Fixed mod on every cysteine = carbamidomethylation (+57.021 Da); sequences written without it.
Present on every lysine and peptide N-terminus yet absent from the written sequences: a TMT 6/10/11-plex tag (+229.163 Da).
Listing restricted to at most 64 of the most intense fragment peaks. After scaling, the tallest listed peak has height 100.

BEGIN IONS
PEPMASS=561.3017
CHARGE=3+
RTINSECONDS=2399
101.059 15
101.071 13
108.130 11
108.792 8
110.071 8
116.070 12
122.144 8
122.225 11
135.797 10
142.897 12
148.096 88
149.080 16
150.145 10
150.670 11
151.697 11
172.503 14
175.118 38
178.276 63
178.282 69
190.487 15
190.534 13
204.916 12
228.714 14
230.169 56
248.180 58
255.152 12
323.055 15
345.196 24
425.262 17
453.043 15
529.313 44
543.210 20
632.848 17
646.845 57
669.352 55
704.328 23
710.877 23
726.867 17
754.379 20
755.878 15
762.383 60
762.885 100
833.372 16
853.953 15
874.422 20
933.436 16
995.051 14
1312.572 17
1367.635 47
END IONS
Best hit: DFKENAEQSR [0.99]
Mods: only the fixed ones
Chemical formula: C66[13C]8H118N18[15N]2O24
Monoisotopic mass: 1680.8837 Da
Bond coverage: 6 of 9
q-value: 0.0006
Observed mass: 1680.883 Da
Termini: one end was not made by the enzyme
Peak identities: y1 (175.118), y6 (704.328), y7 (833.372), y9²⁺ (669.352), b1 (345.196), b3²⁺ (425.262), b7²⁺ (646.845), b8²⁺ (710.877), imm Q (101.071), intact tag (230.169)

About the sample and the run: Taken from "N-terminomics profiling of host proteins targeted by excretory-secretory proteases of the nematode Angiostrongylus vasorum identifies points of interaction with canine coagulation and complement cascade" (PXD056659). Species in the dataset: Canis lupus familiaris and Angiostrongylus vasorum. Sample conditions: material: serum; health: healthy; tmt channels: Angiostrongylus vasorum ESP-treated and PBS control, 5 dogs each; extract: post-polymer N-terminal peptides (TAILS). Proteins were subjected to digestion with trypsin. Fragmentation: HCD; instrument: Orbitrap Fusion Lumos.